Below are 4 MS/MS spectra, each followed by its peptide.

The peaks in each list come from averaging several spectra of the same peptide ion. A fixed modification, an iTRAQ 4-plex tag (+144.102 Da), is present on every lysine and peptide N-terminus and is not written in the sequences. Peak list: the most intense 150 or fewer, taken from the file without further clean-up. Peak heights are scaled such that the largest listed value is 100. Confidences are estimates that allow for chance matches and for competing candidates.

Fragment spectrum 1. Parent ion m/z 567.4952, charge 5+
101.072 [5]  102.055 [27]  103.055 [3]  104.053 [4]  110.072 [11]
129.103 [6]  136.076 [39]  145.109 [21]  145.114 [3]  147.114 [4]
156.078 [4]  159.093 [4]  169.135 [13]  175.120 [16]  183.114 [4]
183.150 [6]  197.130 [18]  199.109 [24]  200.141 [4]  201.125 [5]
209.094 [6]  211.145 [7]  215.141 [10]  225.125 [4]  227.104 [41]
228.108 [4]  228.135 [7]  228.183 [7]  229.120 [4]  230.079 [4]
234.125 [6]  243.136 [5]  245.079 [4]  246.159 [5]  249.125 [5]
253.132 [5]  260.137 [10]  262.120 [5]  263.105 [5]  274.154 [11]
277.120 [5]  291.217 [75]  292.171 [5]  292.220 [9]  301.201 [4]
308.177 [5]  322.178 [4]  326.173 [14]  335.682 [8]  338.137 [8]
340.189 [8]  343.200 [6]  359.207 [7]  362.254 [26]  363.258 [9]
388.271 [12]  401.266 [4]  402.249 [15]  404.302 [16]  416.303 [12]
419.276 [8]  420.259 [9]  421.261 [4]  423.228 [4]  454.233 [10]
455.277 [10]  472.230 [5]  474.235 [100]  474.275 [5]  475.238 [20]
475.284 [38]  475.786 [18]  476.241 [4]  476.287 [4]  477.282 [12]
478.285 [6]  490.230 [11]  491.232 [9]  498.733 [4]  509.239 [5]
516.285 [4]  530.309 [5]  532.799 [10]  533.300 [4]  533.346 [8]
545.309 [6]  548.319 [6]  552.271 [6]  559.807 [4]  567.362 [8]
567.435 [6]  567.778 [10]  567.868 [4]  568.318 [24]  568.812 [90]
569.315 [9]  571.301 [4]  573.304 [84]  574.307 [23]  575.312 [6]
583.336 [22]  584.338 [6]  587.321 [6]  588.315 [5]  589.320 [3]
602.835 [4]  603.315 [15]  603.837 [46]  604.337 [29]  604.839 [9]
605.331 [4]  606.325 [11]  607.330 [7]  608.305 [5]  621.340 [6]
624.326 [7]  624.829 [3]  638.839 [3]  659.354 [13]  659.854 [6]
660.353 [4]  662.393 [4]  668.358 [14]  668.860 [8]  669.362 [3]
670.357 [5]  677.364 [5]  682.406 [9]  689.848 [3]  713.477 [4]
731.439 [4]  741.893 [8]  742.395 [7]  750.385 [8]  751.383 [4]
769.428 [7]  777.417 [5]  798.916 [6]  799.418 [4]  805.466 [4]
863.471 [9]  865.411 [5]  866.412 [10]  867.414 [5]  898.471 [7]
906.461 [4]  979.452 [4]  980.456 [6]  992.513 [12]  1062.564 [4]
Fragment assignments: 291.217 is y1 +K; 419.276 is y2 +Q; 548.319 is y3 +E; 677.364 is y4 +E; 475.284 is y5 2+ +K; 532.799 is y6 2+ +D; 603.837 is y8 2+ +AA; 668.358 is y9 2+ +E; 741.893 is y10 2+ +F; 798.916 is y11 2+ +N; 260.137 is b1 +D; 359.207 is b2 +V; 474.235 is b3 +D; 573.304 is b4 +V; 670.357 is b5 +P; 769.428 is b6 +V; 898.471 is b7 +E; 401.266 is y2-H2O; 402.249 is y2-NH3; 530.309 is y3-H2O; 659.354 is y4-H2O; 559.807 is y7-NH3 2+; 545.309 is a4; 322.178 is int. PEI-H2O; 326.173 is int. PVE; 340.189 is int. PEI; 423.228 is int. PVEP; 454.233 is int. PEIN; 552.271 is int. PVEPE; 588.315 is int. ADKE; 101.072 is imm(Q); 102.055 is imm(E); 145.109 is tag ion; 292.220 is y1 isotope; 475.238 is b3 isotope; 475.786 is y5 2+ isotope; 476.241 is b3 2nd isotope; 476.287 is y5 2+ 2nd isotope; 533.300 is y6 2+ isotope; 574.307 is b4 isotope; 575.312 is b4 2nd isotope; 589.320 is int. ADKE isotope; 604.337 is y8 2+ isotope; 604.839 is y8 2+ 2nd isotope; 605.331 is y8 2+ 3rd isotope; 660.353 is y4-H2O isotope; 668.860 is y9 2+ isotope; 669.362 is y9 2+ 2nd isotope; 742.395 is y10 2+ isotope; 799.418 is y11 2+ isotope
Top candidate: DVDVPVEPEINFEAADKEEQK
Confidence: 0.99
Theoretical neutral mass: 2832.4395 Da | Residues the ladder does not order: P8-I10

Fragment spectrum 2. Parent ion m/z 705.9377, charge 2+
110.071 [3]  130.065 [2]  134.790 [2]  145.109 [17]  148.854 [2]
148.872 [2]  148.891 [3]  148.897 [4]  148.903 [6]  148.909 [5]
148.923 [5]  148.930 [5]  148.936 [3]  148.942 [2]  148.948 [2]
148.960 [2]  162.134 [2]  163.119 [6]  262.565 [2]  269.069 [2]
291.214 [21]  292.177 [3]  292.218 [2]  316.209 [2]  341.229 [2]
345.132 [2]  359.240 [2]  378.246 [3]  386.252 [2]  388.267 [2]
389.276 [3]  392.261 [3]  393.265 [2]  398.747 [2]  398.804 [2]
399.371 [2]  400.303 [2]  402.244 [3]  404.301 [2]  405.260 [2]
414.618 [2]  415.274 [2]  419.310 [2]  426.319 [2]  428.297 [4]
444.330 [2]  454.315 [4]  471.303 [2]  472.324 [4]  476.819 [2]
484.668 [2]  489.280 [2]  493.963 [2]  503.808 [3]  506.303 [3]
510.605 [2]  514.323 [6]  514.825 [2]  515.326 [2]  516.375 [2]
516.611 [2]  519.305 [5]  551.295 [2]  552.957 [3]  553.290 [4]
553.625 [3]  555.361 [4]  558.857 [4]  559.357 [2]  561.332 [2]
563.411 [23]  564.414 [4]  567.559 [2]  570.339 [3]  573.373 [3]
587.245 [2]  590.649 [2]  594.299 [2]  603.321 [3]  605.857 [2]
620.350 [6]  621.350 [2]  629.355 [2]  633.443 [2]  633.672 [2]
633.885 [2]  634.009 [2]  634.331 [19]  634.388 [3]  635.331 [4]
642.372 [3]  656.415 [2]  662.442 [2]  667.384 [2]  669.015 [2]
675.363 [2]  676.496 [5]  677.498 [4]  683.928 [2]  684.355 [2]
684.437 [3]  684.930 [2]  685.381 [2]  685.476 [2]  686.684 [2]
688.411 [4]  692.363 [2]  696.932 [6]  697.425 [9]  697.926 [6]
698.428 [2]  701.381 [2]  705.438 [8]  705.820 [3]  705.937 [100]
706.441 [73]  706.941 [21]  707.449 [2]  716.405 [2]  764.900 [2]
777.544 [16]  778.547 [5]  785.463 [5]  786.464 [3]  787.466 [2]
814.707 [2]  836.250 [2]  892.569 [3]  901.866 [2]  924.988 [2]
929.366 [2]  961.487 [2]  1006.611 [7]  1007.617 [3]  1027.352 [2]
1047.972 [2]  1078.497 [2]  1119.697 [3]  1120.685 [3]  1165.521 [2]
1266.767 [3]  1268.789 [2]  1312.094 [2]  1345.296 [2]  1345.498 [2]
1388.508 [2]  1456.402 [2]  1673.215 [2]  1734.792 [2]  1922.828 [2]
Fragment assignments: 291.214 is y1 +K; 563.411 is y2 +K; 676.496 is y3 +I; 777.544 is y4 +T; 389.276 is y4 2+; 892.569 is y5 +D; 1006.611 is y6 +N; 503.808 is y6 2+; 1119.697 is y7 +I; 292.177 is b1 +F; 405.260 is b2 +I; 519.305 is b3 +N; 634.331 is b4 +D; 696.932 is precursor-H2O 2+; 697.425 is precursor-NH3 2+; 705.937 is precursor 2+; 145.109 is tag ion; 292.218 is y1 isotope; 564.414 is y2 isotope; 635.331 is b4 isotope; 677.498 is y3 isotope; 697.926 is precursor-NH3 2+ isotope; 698.428 is precursor-NH3 2+ 2nd isotope; 706.441 is precursor 2+ isotope; 706.941 is precursor 2+ 2nd isotope; 707.449 is precursor 2+ 3rd isotope; 778.547 is y4 isotope; 1007.617 is y6 isotope; 1120.685 is y7 isotope
Top candidate: FINDTIKK
Confidence: 0.99
Theoretical neutral mass: 1409.8608 Da | Residues the ladder does not order: none

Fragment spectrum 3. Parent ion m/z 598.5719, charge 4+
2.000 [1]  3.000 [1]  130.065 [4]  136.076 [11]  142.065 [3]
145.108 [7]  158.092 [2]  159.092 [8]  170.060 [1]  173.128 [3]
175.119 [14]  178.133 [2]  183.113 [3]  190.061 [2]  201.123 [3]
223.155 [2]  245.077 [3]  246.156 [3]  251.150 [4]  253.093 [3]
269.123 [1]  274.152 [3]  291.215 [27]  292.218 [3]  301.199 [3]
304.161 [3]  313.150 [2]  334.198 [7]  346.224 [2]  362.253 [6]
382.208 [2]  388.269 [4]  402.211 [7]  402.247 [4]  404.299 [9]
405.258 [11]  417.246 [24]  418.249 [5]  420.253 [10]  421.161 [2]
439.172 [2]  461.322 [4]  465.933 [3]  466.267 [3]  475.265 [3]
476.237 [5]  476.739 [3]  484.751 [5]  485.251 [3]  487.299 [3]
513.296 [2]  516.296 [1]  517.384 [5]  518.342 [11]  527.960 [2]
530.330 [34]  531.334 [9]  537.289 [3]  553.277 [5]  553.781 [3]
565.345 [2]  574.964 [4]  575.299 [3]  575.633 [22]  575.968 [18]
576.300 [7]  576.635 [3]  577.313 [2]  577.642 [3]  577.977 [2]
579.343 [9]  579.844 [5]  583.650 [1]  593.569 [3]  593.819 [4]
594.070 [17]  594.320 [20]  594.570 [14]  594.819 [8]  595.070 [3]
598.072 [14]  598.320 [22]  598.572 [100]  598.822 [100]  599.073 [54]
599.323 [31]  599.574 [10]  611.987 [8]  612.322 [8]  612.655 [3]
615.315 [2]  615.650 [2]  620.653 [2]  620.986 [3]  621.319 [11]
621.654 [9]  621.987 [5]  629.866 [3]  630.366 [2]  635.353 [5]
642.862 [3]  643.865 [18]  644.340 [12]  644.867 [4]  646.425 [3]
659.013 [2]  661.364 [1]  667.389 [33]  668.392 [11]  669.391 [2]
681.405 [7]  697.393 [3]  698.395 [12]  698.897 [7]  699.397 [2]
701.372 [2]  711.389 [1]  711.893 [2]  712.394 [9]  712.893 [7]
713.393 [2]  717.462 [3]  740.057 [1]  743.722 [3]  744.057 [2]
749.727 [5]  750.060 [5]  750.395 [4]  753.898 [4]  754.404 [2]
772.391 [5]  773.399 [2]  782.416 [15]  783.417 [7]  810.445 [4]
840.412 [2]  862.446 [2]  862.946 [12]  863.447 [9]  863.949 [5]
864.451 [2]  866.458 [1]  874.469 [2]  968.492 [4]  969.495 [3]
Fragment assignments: 175.119 is y1 +R; 304.161 is y2 +E; 417.246 is y3 +L; 530.330 is y4 +L; 667.389 is y5 +H; 334.198 is y5 2+; 782.416 is y6 +D; 968.492 is y7 +W; 484.751 is y7 2+; 553.277 is y8 2+ +H; 753.898 is y10 2+ +KE; 810.445 is y11 2+ +L; 874.469 is y12 2+ +Q; 274.152 is b1 +E; 402.211 is b2 +Q; 644.340 is b4 +LE; 772.391 is b5 +Q; 579.343 is b7 2+ +LK; 643.865 is b8 2+ +E; 712.394 is b9 2+ +H; 475.265 is b9 3+; 537.289 is b10 3+ +W; 862.946 is b11 2+ +D; 575.633 is b11 3+; 621.319 is b12 3+ +H; 659.013 is b13 3+ +L; 158.092 is y1-NH3; 476.237 is y7-NH3 2+; 635.353 is b8-NH3 2+; 246.156 is a1; 487.299 is a3; 594.070 is precursor-H2O 4+; 594.320 is precursor-NH3 4+; 598.572 is precursor 4+; 223.155 is int. HL-CO; 251.150 is int. HL; 253.093 is int. DH; 402.247 is int. KE; 439.172 is int. HWD; 159.092 is imm(W); 145.108 is tag ion; 418.249 is y3 isotope; 476.739 is y7-NH3 2+ isotope; 485.251 is y7 2+ isotope; 531.334 is y4 isotope; 553.781 is y8 2+ isotope; 575.968 is b11 3+ isotope; 576.300 is b11 3+ 2nd isotope; 576.635 is b11 3+ 3rd isotope; 579.844 is b7 2+ isotope; 594.570 is precursor-NH3 4+ isotope; 594.819 is precursor-NH3 4+ 2nd isotope; 595.070 is precursor-NH3 4+ 3rd isotope; 598.822 is precursor 4+ isotope; 599.073 is precursor 4+ 2nd isotope; 599.323 is precursor 4+ 3rd isotope; 621.654 is b12 3+ isotope; 621.987 is b12 3+ 2nd isotope; 668.392 is y5 isotope; 669.391 is y5 2nd isotope; 712.893 is b9 2+ isotope; 713.393 is b9 2+ 2nd isotope; 754.404 is y10 2+ isotope; 773.399 is b5 isotope; 783.417 is y6 isotope; 863.447 is b11 2+ isotope; 863.949 is b11 2+ 2nd isotope; 864.451 is b11 2+ 3rd isotope; 969.495 is y7 isotope
Top candidate: EQLEQLKEHWDHLLER
Confidence: 0.99
Theoretical neutral mass: 2390.2586 Da | Residues the ladder does not order: L3-E4

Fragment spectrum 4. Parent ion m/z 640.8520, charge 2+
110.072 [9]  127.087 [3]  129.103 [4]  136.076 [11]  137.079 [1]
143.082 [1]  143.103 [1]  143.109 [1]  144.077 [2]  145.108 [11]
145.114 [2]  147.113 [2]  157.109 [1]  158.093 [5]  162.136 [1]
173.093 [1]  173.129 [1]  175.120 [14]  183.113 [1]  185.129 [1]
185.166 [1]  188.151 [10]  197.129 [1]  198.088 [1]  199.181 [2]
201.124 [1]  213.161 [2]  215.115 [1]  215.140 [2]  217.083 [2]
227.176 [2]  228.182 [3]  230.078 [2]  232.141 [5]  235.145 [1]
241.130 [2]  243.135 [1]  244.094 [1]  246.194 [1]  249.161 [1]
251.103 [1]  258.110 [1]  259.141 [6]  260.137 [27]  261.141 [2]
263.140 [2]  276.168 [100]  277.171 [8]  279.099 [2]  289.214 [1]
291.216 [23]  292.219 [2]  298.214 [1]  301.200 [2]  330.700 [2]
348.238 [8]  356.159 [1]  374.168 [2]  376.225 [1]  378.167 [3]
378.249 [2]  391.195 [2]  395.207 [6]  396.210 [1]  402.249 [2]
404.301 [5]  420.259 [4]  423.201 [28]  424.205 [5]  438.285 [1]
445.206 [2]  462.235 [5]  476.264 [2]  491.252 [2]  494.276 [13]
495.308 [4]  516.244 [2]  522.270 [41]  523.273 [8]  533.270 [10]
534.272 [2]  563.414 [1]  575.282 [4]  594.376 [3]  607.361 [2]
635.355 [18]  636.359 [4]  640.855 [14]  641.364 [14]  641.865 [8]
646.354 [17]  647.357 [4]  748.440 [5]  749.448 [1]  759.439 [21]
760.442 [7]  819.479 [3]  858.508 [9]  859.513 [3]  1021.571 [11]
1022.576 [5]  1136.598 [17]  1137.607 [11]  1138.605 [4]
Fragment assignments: 175.120 is y1 +R; 276.168 is y2 +T; 391.195 is y3 +D; 462.235 is y4 +A; 533.270 is y5 +A; 646.354 is y6 +L; 759.439 is y7 +I; 858.508 is y8 +V; 1021.571 is y9 +Y; 260.137 is b1 +D; 423.201 is b2 +Y; 522.270 is b3 +V; 635.355 is b4 +I; 748.440 is b5 +L; 819.479 is b6 +A; 157.109 is y1-H2O; 158.093 is y1-NH3; 259.141 is y2-NH3; 374.168 is y3-NH3; 445.206 is y4-NH3; 516.244 is y5-NH3; 232.141 is a1; 395.207 is a2; 494.276 is a3; 607.361 is a4; 640.855 is precursor 2+; 143.082 is int. AA; 185.129 is int. LA; 185.166 is int. VI-CO; 199.181 is int. IL-CO; 213.161 is int. VI; 217.083 is int. DT; 227.176 is int. IL; 235.145 is int. YV-CO; 258.110 is int. AAD; 263.140 is int. YV; 298.214 is int. ILA; 376.225 is int. YVI; 136.076 is imm(Y); 145.108 is tag ion; 137.079 is imm(Y) isotope; 261.141 is b1 isotope; 277.171 is y2 isotope; 396.210 is a2 isotope; 424.205 is b2 isotope; 523.273 is b3 isotope; 534.272 is y5 isotope; 636.359 is b4 isotope; 641.364 is precursor 2+ isotope; 641.865 is precursor 2+ 2nd isotope; 647.357 is y6 isotope; 749.448 is b5 isotope; 760.442 is y7 isotope; 859.513 is y8 isotope; 1022.576 is y9 isotope
Top candidate: DYVILAADTR
Confidence: 0.99
Theoretical neutral mass: 1279.6894 Da | Residues the ladder does not order: none

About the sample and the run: Sample from Plasmodium falciparum. Fragmentation = HCD.